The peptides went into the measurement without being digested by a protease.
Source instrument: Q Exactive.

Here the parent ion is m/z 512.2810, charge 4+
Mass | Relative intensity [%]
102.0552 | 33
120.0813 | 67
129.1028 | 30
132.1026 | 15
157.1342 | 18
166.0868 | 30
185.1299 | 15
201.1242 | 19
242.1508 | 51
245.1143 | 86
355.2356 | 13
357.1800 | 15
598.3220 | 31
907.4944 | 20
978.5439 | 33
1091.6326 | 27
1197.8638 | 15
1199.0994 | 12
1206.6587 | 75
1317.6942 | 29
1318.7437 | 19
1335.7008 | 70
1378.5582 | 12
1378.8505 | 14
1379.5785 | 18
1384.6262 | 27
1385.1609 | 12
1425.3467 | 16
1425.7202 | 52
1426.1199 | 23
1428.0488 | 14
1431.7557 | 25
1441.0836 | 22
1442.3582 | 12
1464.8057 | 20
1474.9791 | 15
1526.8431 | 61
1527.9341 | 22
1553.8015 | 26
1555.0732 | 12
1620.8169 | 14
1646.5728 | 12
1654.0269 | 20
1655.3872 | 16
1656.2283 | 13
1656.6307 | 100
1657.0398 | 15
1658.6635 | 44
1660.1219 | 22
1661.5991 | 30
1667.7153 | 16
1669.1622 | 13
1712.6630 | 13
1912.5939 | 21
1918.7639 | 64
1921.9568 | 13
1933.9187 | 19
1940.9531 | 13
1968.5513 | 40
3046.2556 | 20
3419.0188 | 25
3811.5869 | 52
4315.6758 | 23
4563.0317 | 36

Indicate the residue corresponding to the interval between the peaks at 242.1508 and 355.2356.
It works out to 113.0848, which fits leucine or isoleucine (L/I) (residue mass 113.0841).

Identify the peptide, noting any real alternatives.
IQIAGDLEDLAMKFKKPE
Confidence in the match: almost certain, 99%

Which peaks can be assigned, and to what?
[(102.06, "immonium E"), (120.08, "immonium F"), (242.15, "b2"), (245.11, "y2"), (355.24, "b3"), (357.18, "internal IAGD"), (598.32, "b6"), (978.54, "y8"), (1091.63, "y9"), (1206.66, "y10"), (1317.69, "y11-H2O"), (1335.70, "y11"), (1431.76, "y12-NH3")]

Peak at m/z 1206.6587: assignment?
That's y10 at m/z 1206.6587, in other words the last 10 residues (DLAMKFKKPE), charge 1+.

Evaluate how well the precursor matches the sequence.
Calculation gives m/z 512.2790, hence an error of +4.0 ppm.